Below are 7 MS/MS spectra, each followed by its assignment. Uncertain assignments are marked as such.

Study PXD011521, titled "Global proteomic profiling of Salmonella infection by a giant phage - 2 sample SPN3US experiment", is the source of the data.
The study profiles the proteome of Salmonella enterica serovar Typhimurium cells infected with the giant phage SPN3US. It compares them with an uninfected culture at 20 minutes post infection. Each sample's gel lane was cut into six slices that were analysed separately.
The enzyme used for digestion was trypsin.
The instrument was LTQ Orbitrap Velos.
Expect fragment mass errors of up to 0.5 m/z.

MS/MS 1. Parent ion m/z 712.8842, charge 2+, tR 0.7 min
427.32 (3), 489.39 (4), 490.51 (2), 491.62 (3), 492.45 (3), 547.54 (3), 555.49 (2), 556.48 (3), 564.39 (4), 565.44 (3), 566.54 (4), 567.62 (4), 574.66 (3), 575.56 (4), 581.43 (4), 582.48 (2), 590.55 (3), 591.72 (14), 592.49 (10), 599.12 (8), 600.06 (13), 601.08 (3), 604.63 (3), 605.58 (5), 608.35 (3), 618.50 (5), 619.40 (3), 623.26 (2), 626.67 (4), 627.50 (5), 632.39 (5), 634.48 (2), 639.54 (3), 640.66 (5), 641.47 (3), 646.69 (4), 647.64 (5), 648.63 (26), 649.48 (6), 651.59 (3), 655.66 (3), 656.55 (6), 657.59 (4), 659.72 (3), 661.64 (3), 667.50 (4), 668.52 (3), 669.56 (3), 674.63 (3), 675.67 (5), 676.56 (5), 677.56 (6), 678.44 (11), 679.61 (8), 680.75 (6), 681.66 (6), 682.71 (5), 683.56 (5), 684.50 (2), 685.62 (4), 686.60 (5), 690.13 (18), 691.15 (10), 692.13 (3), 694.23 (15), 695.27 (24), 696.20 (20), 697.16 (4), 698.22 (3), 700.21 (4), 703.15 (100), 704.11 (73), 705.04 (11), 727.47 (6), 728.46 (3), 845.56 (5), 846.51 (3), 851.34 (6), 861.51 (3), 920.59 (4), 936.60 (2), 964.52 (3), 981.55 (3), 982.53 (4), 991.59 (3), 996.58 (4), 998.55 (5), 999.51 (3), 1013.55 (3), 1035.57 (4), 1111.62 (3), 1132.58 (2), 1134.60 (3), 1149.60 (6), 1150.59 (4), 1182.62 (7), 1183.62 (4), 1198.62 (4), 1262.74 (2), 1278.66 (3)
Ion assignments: b6 = 694.23, y11^2 = 600.06, y9 = 998.55, y8 = 845.56, y5 = 489.39, y11 = 1198.62, b12 = 1278.66, y8 iso1 = 846.51, y9 iso1 = 999.51, b4 = 427.32, b8 = 936.60
Shortlist:
1. LLAEH[+15.9949]NLEASAIK	unlikely, 35%
Precursor neutral mass: 1423.754 Da

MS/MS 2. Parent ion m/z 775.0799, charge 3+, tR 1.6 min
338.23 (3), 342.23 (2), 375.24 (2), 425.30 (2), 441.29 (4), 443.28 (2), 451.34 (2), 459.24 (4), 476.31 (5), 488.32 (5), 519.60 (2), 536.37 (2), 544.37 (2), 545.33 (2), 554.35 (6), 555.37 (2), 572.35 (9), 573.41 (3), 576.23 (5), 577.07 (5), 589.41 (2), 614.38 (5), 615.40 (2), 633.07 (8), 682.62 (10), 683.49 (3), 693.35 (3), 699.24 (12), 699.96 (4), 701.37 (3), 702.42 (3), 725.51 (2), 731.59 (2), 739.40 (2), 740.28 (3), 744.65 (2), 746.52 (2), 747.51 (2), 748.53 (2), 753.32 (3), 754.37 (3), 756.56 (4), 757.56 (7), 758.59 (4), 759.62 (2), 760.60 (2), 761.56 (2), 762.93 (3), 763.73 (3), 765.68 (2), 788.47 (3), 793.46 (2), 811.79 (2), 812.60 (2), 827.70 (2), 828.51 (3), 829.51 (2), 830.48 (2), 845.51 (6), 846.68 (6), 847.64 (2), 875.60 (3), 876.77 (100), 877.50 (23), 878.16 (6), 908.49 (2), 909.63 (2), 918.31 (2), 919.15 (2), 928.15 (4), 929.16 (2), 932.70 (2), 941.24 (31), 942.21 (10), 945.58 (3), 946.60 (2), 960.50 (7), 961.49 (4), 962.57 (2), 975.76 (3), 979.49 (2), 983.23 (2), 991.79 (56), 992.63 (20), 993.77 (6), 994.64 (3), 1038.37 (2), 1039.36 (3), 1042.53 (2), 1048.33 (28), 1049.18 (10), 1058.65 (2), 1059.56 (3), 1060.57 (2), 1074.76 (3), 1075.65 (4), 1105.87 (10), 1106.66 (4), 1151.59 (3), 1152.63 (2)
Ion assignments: b12^2 = 682.62, b11^2 = 633.07, y8 = 960.50, y7 = 845.51, b4 = 488.32, y4 = 614.38, y8 iso1 = 961.49, y12^2 = 699.96, y5 = 701.37, y2 = 338.23, b10 = 1151.59, y9 = 1059.56, y6 = 788.47, y4 iso1 = 615.40, y9 iso1 = 1060.57, b10 iso1 = 1152.63
Shortlist:
1. M[+15.9949]VQIPQN[+0.9840]PLILVDGSSYLYR	likely, 70%
2. M[+15.9949]VQIPQ[+0.9840]NPLILVDGSSYLYR	unlikely, 20%
Precursor neutral mass: 2322.218 Da

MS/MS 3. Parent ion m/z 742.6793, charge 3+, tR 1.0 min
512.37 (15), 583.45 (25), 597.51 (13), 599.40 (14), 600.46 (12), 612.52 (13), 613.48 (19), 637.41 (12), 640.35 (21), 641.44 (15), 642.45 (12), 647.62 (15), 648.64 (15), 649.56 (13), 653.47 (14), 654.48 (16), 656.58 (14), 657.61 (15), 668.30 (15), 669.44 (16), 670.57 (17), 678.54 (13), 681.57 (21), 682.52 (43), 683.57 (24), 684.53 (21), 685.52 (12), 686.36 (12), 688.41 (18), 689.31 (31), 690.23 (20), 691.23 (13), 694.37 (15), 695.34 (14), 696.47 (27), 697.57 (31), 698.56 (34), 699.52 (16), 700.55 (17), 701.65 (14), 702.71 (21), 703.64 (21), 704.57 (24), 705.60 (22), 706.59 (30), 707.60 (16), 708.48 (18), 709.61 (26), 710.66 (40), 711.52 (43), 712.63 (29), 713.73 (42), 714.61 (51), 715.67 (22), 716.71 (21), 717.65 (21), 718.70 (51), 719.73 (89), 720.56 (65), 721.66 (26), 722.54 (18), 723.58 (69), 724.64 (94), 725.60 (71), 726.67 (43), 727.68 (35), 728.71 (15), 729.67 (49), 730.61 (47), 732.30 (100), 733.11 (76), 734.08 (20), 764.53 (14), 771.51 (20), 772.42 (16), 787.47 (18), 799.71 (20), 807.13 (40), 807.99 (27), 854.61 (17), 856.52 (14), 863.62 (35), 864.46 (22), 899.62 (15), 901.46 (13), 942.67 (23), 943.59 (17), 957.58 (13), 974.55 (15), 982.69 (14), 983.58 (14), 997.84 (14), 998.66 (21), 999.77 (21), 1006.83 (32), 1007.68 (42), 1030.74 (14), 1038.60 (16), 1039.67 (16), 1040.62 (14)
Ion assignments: b14^2 = 719.73, y19^2 = 1007.68, b6 = 613.48, y17^2 = 899.62
Shortlist:
1. VLESAIANAEH[+15.9949]NDGADIDDLK	unlikely, 35%
Precursor neutral mass: 2225.016 Da

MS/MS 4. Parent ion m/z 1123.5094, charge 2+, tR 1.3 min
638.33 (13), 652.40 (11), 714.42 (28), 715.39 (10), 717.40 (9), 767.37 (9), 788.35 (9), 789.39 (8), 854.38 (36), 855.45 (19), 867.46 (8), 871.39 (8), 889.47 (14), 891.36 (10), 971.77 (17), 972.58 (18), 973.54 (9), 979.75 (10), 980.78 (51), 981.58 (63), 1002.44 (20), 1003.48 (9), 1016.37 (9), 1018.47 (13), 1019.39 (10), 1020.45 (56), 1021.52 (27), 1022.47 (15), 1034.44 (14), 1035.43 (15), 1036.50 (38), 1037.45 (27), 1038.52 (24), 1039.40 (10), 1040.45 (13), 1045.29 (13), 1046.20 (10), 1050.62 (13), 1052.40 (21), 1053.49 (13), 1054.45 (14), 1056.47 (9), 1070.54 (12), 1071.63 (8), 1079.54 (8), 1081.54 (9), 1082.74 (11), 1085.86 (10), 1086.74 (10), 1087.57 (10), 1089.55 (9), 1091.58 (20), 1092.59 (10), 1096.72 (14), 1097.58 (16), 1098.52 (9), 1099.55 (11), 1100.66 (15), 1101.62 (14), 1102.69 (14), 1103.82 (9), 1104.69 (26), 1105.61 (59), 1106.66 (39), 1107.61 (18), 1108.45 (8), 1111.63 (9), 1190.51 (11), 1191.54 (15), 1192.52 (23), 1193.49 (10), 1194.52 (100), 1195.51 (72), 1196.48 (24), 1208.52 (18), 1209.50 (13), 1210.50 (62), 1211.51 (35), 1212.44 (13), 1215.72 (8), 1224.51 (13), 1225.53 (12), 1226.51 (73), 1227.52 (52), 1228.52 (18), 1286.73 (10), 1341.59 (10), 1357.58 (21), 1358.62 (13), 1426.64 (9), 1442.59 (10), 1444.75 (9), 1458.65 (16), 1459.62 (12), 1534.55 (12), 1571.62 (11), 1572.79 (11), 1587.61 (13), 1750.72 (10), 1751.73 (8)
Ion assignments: y11 = 1210.50, y17^2 = 980.78, b9 = 1036.50, y8 = 854.38, y11 iso1 = 1211.51, b9 iso1 = 1037.45, y12 = 1357.58, y8 iso1 = 855.45, y13 = 1458.65, y10 = 1097.58, b8 = 889.47, y12 iso1 = 1358.62, y14 = 1587.61, y9 = 1040.45, b9-H2O = 1018.47, y6 = 638.33, y13 iso1 = 1459.62, y15 = 1750.72, b9-H2O iso1 = 1019.39, y10 iso1 = 1098.52, y7 = 767.37, b7 = 788.35, y15 iso1 = 1751.73, b8-H2O = 871.39
Shortlist:
1. GVEPIYETM[+15.9949]P[+15.9949]GWSESTFGVK	possible, 55%
2. GVEPIYETMP[+15.9949]GW[+15.9949]SESTFGVK	unlikely, 15%
Localization is not certain.
Precursor neutral mass: 2245.004 Da

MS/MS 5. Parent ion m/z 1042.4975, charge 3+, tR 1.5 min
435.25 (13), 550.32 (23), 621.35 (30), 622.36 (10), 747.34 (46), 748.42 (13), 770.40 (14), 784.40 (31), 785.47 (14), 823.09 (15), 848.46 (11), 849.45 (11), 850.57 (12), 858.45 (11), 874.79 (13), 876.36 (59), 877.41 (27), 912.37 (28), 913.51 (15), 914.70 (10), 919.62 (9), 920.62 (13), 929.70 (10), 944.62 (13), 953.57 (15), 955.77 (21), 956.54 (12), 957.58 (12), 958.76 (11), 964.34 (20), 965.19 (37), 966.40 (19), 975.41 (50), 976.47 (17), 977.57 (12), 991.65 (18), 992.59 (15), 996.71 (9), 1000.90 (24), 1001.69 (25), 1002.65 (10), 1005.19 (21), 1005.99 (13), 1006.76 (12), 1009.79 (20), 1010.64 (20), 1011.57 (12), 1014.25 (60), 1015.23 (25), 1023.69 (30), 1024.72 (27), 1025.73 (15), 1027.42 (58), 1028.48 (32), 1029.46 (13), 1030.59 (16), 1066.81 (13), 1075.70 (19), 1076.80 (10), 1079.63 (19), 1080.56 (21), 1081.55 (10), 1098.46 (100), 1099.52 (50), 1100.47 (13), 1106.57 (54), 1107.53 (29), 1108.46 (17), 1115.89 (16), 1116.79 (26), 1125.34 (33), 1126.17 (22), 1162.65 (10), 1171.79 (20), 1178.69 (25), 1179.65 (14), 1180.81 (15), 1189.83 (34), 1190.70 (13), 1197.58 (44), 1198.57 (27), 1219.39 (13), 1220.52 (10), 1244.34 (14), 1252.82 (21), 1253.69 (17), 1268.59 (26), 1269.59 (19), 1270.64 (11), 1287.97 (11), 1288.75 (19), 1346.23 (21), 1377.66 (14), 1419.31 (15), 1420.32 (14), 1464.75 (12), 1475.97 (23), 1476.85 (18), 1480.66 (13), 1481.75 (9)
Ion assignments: y9 = 1098.46, b18^2 = 1014.25, y8 = 1027.42, y9 iso1 = 1099.52, y10 = 1197.58, b17^2 = 965.19, y8 iso1 = 1028.48, y6 = 784.40, y5 = 621.35, y7 = 912.37, y10 iso1 = 1198.57, y11 = 1268.59, y21^2 or b10 = 1178.69, y4 = 550.32, y19^2 or y9-H2O = 1080.56, b24^2 = 1346.23, b21^2 = 1171.79, b23^2 = 1288.75, b9 = 1079.63, y11 iso1 = 1269.59, y7 iso1 = 913.51, y6 iso1 = 785.47, b6 = 770.40, y3 = 435.25, b7-H2O = 849.45, b16^2 = 929.70, y5 iso1 = 622.36
Shortlist:
1. EYHLLNPVIVDC[+57.0215]TSSQ[+0.9840]AVADQYADFLR	possible, 50%
2. EYHLLNPVIVDC[+57.0215]TSSQAVADQYADFLR with an M+1 precursor	unlikely, 25%
Precursor neutral mass: 3124.471 Da

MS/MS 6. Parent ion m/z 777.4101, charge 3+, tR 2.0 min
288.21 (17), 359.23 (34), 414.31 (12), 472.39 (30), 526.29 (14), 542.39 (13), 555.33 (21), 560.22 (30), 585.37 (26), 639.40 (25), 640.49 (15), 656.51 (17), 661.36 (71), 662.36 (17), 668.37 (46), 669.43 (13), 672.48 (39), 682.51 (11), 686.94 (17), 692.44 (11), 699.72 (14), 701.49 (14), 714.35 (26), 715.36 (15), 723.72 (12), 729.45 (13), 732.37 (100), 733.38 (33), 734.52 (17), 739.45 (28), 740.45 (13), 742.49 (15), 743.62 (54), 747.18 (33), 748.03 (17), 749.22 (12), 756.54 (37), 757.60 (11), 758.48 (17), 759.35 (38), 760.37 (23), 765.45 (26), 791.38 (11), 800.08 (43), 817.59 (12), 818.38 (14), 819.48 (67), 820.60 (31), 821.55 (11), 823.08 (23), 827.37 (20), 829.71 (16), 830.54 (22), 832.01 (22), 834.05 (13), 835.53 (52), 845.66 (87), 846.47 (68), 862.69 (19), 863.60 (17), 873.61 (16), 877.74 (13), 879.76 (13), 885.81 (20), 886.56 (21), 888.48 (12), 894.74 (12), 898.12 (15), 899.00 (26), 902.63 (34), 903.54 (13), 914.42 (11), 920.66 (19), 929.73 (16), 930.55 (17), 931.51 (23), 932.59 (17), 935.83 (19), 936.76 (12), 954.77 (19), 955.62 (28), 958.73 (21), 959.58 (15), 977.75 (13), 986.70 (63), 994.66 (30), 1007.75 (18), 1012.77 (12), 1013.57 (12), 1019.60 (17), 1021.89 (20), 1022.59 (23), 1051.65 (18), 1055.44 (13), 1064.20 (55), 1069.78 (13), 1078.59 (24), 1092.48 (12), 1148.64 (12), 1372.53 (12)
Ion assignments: y7 = 732.37, y8 = 845.66, y6 = 661.36, b20^2 = 1064.20, b14^2 = 743.62, b16^2 = 835.53, b7 = 668.37, b15^2 = 800.08, y7 iso1 = 733.38, y5 = 560.22, y18^2 = 994.66, b8 = 739.45, y7-H2O = 714.35, y15^2 = 832.01, b6 = 555.33, b19^2 = 1007.75, b13^2 = 686.94, y6 iso1 = 662.36, y13^2 = 701.49, b7 iso1 = 669.43, b8 iso1 = 740.45, b21^2 = 1092.48, y16^2 = 888.48
Shortlist:
1. GIGDVLIAW[+3.9949]ENEALLATNELGK	probable, 90%
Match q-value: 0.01
Precursor neutral mass: 2329.208 Da

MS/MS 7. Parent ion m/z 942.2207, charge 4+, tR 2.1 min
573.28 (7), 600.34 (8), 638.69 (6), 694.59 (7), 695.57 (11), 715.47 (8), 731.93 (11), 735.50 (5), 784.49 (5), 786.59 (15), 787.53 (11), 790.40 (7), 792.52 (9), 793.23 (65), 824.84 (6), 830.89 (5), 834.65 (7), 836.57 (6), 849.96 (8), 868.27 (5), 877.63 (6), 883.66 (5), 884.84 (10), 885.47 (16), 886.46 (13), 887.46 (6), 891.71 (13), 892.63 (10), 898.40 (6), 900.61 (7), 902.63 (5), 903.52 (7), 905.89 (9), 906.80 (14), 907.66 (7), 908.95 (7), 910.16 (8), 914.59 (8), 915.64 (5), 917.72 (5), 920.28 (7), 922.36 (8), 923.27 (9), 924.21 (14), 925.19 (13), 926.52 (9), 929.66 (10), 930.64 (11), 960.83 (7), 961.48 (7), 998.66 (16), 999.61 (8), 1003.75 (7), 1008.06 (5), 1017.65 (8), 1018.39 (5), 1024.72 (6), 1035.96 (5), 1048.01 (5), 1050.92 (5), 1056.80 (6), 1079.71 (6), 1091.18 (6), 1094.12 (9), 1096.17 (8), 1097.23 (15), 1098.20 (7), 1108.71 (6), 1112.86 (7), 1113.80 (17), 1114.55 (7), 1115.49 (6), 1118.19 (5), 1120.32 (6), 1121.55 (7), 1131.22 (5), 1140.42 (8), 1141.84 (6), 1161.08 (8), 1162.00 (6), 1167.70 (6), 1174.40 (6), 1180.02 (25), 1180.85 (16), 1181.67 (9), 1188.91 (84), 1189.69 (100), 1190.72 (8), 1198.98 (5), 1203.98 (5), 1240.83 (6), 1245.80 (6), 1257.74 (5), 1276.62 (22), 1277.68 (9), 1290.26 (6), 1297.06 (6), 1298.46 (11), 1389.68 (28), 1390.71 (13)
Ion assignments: y23^2 = 1188.91, y23^3 = 793.23, b13 or b27^2 = 1389.68, b12 = 1276.62, b11 = 1113.80, b9 = 885.47, b10 = 998.66, y21^2 = 1097.23, b8 = 786.59, y21^3 = 731.93, b12 iso1 = 1277.68, y31^3 = 1094.12, b10 iso1 = 999.61, b7 = 715.47, b6 = 600.34, y5 = 573.28
Shortlist:
1. GVQAMLDAVIDYLPSPVDVPAIN[+0.9840]GILDDGKDTPAER	possible, 40%
Precursor neutral mass: 3764.854 Da